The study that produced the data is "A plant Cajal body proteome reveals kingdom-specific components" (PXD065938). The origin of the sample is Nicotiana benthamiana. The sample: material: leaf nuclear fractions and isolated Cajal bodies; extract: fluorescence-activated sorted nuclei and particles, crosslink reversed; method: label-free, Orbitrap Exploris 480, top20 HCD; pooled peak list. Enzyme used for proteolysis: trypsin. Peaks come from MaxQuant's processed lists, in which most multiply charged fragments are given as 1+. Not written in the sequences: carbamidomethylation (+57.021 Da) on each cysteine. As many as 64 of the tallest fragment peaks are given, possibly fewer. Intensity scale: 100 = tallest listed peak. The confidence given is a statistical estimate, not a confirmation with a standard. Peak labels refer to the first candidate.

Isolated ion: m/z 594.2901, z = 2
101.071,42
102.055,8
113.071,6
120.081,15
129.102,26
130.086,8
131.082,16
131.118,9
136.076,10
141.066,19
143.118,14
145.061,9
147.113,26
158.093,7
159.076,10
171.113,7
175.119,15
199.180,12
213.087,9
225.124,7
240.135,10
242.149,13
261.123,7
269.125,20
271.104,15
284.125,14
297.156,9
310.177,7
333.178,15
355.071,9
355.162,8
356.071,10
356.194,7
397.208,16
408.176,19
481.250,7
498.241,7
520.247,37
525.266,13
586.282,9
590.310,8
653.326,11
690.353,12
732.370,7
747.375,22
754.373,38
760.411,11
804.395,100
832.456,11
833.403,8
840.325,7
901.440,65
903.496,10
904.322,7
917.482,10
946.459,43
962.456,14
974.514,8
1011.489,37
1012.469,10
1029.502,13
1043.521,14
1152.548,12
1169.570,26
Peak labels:
ion	m/z
imm(Q)	101.071
imm(F)	120.081
y1-H2O+	129.102
y1-NH3+	130.086
a2+	131.082
imm(Y)	136.076
b2-H2O+	141.066
y1+	147.113
b2+	159.076
b3-H2O+	269.125
y2+	310.177
y3+	397.208
y4+	525.266
y5+	653.326
y6+	754.373
y7+	901.440
y8-H2O+	1011.489
y8-NH3+	1012.469
y8+	1029.502
Plausible peptides:
#1 GTQFTQQSYK (99%)
Elemental formula: C52H78N14O18
Backbone bonds with an ion: 8 of 9
Measured neutral mass: 1186.566 Da
Order not shown by the fragments: G1-T2